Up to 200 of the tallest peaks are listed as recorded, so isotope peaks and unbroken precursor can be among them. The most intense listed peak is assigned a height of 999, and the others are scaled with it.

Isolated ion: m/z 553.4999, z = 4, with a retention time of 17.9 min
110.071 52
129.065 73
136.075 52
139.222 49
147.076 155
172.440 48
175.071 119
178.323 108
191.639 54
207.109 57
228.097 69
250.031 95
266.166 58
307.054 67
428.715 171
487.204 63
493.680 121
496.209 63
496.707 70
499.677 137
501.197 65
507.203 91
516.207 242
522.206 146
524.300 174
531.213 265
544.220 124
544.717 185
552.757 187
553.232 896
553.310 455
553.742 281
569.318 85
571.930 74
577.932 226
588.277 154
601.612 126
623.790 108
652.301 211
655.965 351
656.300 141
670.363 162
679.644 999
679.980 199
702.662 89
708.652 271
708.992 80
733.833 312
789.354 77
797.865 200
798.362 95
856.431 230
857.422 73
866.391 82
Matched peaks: 110.07 = immonium H | 129.07 = internal GA | 136.08 = immonium Y | 147.08 = a2 | 175.07 = b2 | 228.10 = b3-H2O | 577.93 = y16+++ | 588.28 = y11++ | 601.61 = y17+++ | 623.79 = y12++ | 652.30 = y13++ | 655.97 = y18+++ | 656.30 = y18+++ isotope | 679.64 = y19+++ | 679.98 = y19+++ isotope | 708.65 = y20+++ | 708.99 = y20+++ isotope | 733.83 = y14++ | 789.35 = y15-NH3++ | 797.87 = y15++ | 798.36 = y15++ isotope | 866.39 = y16++
Rank 1: SSAYAHQYGAAGSEGGEQERR
How sure: 0.99
Alternative assignments: nothing close
Mods: none
Chemical formula: C90H135N31O35
Calculated monoisotopic mass: 2209.9737 Da
Intensity explained: 45%
Cleavages seen: 10 of 20

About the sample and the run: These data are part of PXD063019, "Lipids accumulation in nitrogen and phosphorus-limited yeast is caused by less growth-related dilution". Species in the dataset: Yarrowia lipolytica and Rhodotorula toruloides. Sample details: strain: IFO0880; material: cells; method: label-free data-dependent acquisition, Orbitrap Fusion Lumos. enzyme=trypsin. The fragmentation method was HCD.